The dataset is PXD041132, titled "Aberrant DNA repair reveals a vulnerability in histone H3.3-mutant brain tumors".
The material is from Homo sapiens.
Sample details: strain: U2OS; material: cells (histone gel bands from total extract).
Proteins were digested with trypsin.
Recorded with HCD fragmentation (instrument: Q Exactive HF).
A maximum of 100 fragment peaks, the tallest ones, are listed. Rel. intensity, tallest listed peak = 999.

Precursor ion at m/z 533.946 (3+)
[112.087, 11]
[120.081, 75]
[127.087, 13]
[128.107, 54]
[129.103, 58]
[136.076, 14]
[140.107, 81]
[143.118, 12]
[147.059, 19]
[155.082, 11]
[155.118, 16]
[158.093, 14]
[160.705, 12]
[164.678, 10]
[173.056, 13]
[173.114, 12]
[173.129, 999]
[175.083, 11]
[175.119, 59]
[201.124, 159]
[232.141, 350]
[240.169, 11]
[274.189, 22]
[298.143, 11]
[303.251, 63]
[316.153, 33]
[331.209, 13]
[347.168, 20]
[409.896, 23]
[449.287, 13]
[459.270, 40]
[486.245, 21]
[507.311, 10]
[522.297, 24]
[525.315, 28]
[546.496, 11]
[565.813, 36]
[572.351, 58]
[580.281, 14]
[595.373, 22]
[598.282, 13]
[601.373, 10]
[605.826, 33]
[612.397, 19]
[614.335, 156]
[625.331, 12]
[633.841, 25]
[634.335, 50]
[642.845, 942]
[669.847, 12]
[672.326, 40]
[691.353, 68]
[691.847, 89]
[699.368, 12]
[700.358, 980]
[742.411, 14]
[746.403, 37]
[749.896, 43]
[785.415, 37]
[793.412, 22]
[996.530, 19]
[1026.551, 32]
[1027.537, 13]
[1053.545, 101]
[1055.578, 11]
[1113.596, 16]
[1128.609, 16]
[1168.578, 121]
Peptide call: TVDGPSGK[Propionyl]LWRDGR [highly likely]
Mods: propionylation on K8
Chemical formula: C69H110N22O22
Explained intensity: 79%
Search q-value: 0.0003
From protein: Glyceraldehyde-3-phosphate dehydrogenase (GAPDH, P04406)
Location: 187-200
Precursor neutral mass: 1598.816 Da
Fragment assignments:
y1 +R: 175.119
y2 +G: 232.141
y3 +D: 347.168
y8^2: 522.297
y9^2 +S: 565.813
y10^2 +P: 614.335
y11^2 +G: 642.845
y12^2 +D: 700.358
y13^2 +V: 749.896
b2 +TV: 201.124
b3 +D: 316.153
y1-NH3: 158.093
y4-NH3: 486.245
y5-NH3: 672.326
y6-NH3: 785.415
y8-NH3: 1026.551
y10-NH3^2: 605.826
y11-H2O^2: 633.841
y11-NH3^2: 634.335
y12-H2O^2: 691.353
y12-NH3^2: 691.847
b3-H2O: 298.143
a2: 173.129
internal-GP-CO: 127.087
internal-GP: 155.082
internal-DG: 173.056
Imm-R-NH3: 112.087